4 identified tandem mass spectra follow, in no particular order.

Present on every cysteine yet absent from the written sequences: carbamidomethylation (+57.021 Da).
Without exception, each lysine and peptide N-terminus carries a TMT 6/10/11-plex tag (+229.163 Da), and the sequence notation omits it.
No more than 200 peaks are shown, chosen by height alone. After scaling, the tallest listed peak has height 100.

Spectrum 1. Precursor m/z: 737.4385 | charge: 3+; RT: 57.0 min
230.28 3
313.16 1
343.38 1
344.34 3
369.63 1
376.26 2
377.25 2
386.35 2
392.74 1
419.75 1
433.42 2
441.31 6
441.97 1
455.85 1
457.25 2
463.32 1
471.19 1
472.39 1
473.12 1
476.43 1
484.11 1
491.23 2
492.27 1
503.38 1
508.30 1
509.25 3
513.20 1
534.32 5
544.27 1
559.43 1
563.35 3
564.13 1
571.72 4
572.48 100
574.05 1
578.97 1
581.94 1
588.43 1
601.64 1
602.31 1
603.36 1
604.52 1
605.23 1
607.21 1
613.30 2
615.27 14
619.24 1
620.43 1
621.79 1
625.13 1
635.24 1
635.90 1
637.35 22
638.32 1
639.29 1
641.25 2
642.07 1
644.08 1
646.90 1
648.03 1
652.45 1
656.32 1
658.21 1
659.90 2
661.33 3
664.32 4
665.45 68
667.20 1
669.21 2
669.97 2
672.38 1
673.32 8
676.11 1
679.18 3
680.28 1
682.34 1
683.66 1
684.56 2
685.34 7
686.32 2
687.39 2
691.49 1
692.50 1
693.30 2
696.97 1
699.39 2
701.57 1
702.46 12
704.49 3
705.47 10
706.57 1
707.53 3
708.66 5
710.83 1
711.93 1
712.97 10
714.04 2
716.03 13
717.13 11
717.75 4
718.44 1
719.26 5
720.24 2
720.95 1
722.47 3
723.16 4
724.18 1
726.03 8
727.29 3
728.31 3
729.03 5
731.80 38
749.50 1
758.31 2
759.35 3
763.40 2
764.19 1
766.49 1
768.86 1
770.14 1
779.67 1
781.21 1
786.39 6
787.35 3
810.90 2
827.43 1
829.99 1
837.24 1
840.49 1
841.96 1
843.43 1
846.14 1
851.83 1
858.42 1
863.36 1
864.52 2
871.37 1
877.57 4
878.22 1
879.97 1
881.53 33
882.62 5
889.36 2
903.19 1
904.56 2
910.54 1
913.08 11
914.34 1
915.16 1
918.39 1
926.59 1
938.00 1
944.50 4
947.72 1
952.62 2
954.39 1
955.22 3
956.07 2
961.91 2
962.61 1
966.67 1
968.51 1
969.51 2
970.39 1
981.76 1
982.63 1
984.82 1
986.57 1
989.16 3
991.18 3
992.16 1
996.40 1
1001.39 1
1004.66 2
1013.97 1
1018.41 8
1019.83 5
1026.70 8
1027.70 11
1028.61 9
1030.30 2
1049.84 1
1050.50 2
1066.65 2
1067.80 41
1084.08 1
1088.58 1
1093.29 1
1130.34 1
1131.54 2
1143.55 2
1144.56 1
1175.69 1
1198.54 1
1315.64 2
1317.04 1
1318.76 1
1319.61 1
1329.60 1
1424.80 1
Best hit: RAPVIDADKPVSSQLR
Match probability: 99%
Not ruled out: nothing close
Calculated mass: 2209.2948 Da; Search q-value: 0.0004
Ion assignments: y7 = 786.39, y8 = 1143.55, y8++ = 572.48, y10++ = 665.45, y11++ = 723.16, y14++ = 877.57, y15++ = 913.08, b1 = 386.35, b6 = 881.53, b6++ = 441.31, b8 = 1067.80, b8++ = 534.32, b9++ = 712.97, b11++ = 810.90, precursor-H2O+++ = 731.80, y7 M+1 = 787.35, b6 M+1 = 882.62, y8 M+1 = 1144.56

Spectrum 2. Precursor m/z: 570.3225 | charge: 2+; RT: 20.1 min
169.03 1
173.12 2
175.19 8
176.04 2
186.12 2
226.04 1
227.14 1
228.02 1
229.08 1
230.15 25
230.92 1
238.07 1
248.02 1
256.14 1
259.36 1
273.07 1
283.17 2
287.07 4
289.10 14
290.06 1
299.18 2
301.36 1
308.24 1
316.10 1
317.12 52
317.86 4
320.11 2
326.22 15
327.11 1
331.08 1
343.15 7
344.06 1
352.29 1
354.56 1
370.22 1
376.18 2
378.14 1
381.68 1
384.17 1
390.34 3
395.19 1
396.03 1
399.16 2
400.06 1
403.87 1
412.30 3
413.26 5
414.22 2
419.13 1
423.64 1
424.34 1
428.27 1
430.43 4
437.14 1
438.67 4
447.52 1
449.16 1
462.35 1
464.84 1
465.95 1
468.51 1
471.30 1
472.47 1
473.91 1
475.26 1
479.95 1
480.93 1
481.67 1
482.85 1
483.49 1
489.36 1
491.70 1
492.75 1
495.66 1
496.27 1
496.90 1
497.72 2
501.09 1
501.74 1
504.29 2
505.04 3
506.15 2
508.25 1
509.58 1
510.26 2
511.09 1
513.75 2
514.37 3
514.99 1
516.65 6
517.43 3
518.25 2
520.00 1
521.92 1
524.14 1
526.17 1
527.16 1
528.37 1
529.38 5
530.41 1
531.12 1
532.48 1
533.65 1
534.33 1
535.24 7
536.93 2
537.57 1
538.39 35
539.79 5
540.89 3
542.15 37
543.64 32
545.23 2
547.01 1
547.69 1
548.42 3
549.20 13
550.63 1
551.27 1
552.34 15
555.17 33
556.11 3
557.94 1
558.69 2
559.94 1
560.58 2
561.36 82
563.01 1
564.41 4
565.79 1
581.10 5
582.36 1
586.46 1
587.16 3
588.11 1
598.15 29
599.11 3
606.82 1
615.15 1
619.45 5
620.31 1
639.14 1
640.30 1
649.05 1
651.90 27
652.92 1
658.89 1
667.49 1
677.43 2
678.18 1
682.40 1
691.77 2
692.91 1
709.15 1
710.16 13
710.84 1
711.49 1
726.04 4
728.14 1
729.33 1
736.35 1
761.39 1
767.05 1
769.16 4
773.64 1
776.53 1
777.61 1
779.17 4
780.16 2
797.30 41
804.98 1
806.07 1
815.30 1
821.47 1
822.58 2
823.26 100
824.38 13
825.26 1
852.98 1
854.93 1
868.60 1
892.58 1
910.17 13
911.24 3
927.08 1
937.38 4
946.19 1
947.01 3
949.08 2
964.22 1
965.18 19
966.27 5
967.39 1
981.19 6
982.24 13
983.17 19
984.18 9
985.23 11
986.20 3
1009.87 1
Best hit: SPQPASPAR
Match probability: 95%
Not ruled out: nothing close
Calculated mass: 1138.6298 Da; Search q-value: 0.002
Ion assignments: y3 = 343.15, y6 = 598.15, y8 = 823.26, b1 = 317.12, b3 = 542.15, b5 = 710.16, b6 = 797.30, b8 = 965.18, y6-NH3 = 581.10, b6-H2O = 779.17, a1 = 289.10, a8 = 937.38, precursor-H2O++ = 561.36, y6 M+1 = 599.11, b6-H2O M+1 = 780.16, y8 M+1 = 824.38, b8 M+1 = 966.27

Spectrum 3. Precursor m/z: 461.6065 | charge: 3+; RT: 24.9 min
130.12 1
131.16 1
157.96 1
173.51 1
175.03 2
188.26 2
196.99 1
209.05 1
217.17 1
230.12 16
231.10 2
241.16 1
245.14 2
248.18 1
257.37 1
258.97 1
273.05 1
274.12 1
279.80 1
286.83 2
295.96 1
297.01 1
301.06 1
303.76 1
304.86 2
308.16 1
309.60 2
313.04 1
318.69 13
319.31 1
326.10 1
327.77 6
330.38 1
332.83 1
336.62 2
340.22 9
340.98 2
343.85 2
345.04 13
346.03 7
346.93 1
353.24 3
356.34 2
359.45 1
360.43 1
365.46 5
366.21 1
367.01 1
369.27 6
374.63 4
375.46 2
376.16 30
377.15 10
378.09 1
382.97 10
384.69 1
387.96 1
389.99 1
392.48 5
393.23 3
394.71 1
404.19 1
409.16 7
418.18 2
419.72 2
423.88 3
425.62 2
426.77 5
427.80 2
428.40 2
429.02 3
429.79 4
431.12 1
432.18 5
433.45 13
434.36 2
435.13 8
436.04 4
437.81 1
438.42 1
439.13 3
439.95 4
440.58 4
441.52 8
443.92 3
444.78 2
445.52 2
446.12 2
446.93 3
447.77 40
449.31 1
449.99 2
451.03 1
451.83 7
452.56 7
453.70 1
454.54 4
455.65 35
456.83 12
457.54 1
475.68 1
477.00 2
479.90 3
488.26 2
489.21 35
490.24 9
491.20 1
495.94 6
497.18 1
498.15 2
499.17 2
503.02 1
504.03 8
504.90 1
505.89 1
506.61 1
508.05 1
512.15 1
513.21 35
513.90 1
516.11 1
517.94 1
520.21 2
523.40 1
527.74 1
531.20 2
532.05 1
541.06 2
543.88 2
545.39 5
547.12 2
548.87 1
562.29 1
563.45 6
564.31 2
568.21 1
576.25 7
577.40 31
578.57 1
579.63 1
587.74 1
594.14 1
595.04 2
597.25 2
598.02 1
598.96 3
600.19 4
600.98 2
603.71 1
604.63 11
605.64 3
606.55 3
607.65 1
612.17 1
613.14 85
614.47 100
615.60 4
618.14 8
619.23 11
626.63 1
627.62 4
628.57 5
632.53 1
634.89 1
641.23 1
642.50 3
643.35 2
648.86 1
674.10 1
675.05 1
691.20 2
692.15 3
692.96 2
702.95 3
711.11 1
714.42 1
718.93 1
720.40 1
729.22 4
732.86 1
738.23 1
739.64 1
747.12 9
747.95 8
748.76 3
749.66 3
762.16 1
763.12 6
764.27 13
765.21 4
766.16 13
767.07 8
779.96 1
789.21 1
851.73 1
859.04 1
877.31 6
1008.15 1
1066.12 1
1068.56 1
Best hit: YSREELK
Match probability: 95%
Not ruled out: nothing close
Calculated mass: 1381.7971 Da; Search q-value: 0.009
Ion assignments: y1 = 376.16, y2 = 489.21, y3 = 618.14, b3++ = 318.69, b4++ = 382.97, b5++ = 447.77, y3-H2O = 600.19, b3-NH3 = 619.23, y4 or b4-H2O = 747.12, precursor-H2O+++ = 455.65, y1 M+1 = 377.15, y2 M+1 = 490.24

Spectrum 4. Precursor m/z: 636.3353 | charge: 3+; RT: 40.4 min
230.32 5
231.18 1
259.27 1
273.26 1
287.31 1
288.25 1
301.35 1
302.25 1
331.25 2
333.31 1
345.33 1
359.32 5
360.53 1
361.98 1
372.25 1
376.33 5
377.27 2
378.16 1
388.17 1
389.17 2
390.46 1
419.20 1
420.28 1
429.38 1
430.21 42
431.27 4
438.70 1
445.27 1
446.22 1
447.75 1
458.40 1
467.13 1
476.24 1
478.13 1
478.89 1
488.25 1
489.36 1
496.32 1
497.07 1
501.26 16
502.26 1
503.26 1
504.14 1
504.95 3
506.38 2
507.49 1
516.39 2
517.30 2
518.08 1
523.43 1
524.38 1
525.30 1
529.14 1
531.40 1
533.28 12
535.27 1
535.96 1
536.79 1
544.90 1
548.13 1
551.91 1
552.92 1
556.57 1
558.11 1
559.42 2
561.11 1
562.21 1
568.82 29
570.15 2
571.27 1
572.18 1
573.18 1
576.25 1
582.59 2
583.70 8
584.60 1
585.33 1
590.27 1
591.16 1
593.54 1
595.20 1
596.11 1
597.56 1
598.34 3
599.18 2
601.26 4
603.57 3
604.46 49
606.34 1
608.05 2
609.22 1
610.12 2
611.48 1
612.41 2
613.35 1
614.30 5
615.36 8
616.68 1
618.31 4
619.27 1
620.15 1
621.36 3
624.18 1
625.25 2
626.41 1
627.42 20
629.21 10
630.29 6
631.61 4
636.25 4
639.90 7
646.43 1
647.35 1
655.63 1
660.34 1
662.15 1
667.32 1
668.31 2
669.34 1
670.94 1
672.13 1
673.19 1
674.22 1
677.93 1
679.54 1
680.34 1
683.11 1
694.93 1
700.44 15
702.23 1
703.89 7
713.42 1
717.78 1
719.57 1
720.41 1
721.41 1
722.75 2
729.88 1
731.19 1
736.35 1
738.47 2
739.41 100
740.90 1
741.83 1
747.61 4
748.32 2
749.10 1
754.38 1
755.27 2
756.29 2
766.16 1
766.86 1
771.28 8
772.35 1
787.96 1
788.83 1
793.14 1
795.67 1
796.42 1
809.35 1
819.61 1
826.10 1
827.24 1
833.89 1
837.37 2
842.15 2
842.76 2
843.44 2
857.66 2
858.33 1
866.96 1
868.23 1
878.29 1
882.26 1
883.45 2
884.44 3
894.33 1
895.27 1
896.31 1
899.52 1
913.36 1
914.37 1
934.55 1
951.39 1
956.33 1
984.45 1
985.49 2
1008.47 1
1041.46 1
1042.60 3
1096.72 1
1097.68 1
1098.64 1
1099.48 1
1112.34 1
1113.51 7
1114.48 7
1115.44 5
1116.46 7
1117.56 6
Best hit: AAPEPAAGGGGAAAQAPSAR
Match probability: 99%
Not ruled out: nothing close
Calculated mass: 1905.9860 Da; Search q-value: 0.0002
Ion assignments: y4 = 430.21, y5 = 501.26, y6 = 629.21, y7 = 700.44, y8 = 771.28, b4 = 598.34, b10++ = 504.95, b11++ = 533.28, b12++ = 568.82, b13++ = 604.46, b14++ = 639.90, b15++ = 703.89, b16++ = 739.41, b6-H2O = 748.32, y4 M+1 = 431.27, y5 M+1 = 502.26, y8 M+1 = 772.35

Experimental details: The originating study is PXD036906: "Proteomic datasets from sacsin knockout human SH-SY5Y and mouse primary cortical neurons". The sample was taken from Mus musculus. The study asks how loss of sacsin, the protein mutated in the inherited cerebellar ataxia ARSACS, causes cellular deficits. Sacsin knockout and wild type human SH-SY5Y cells and mouse primary cortical neurons were profiled by proteome, phosphoproteome, kinome and surfaceome analyses. The single run here is a TMT-multiplexed primary neuron proteome search result that combines both genotypes. Peptides were produced with trypsin as the protease. Fragmentation technique: CID. Expect fragment mass errors of up to 0.5 m/z.